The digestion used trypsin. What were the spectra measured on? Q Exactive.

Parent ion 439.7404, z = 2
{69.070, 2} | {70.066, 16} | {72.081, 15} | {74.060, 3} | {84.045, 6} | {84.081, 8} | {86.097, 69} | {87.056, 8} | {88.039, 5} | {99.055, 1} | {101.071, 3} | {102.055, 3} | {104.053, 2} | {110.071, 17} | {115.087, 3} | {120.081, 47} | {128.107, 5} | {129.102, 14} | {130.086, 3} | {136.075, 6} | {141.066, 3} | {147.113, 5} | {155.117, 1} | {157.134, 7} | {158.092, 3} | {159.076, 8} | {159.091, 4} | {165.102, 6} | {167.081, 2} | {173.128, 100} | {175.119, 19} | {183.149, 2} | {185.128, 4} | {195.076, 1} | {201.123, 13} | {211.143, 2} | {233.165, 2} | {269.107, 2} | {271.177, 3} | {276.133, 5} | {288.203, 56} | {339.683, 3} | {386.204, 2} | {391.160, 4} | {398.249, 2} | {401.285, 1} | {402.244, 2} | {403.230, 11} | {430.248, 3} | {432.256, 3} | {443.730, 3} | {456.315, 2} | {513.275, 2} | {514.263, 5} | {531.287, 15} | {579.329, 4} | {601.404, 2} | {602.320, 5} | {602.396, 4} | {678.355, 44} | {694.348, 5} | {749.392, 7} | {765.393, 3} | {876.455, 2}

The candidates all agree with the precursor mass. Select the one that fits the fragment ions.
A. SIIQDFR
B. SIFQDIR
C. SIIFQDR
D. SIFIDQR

Answer: B (SIFQDIR). Series b and y, matched ions: 4 for A, 7 for B, 4 for C and 5 for D.

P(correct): 0.99
Marked peaks:
  175.119 y1+
  288.203 y2+
  403.230 y3+
  531.287 y4+
  678.355 y5+
  339.683 y5++
  201.123 b2+
  158.092 y1-NH3+
  271.177 y2-NH3+
  386.204 y3-NH3+
  513.275 y4-H2O+
  514.263 y4-NH3+
  173.128 a2+
  276.133 FQ internal
  391.160 FQD internal
  84.045 immonium Q-NH3
  86.097 immonium L/I
  88.039 immonium D
  101.071 immonium Q
  120.081 immonium F